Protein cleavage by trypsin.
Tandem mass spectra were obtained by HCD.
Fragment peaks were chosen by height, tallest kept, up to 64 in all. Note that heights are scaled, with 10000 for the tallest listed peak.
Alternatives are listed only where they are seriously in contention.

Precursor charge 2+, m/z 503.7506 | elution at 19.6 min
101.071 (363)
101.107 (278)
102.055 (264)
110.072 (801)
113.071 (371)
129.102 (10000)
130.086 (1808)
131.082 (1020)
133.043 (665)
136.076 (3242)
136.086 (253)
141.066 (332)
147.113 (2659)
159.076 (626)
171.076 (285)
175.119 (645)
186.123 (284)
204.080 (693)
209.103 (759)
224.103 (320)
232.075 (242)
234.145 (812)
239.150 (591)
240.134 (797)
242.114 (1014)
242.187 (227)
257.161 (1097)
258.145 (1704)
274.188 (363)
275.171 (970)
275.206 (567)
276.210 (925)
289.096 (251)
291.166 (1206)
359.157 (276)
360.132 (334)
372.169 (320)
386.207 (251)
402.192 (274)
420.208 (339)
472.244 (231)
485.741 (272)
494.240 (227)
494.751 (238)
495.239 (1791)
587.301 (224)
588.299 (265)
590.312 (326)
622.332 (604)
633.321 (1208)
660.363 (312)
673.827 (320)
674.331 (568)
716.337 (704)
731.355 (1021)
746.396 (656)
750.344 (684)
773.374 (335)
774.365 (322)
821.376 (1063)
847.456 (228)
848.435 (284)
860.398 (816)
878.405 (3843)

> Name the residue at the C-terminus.
Lysine, written K.

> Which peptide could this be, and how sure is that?
KGAC[+57.0215]AVEGSK 99%

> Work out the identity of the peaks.
y1-18 = 129.102 | y9 = 878.405 | y1 = 147.113 | y1-17 = 130.086 | precursor-17^2 = 495.239 | y3 = 291.166 | b3 = 257.161 | y8 = 821.376 | b9 = 860.398 | y2 = 234.145 | b3-17 = 240.134 | b7 = 716.337 | y7 = 750.344 | immonium C(cam) = 133.043 | b3-18 = 239.150 | y4 = 420.208 | internal GAC[+57.0215]A = 360.132 | y6 = 590.312 | b2 = 186.123 | a1 = 101.107 | y4-18 = 402.192 | immonium E = 102.055 | internal GAC[+57.0215] = 289.096 | precursor-18^2 = 494.751 | b6 = 587.301

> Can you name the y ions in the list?
y1, y2, y3, y4, y6, y7, y8 and y9.

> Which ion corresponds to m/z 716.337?
m/z 716.337 is assigned as b7, that is, the first 7 residues (KGACAVE), charge 1+.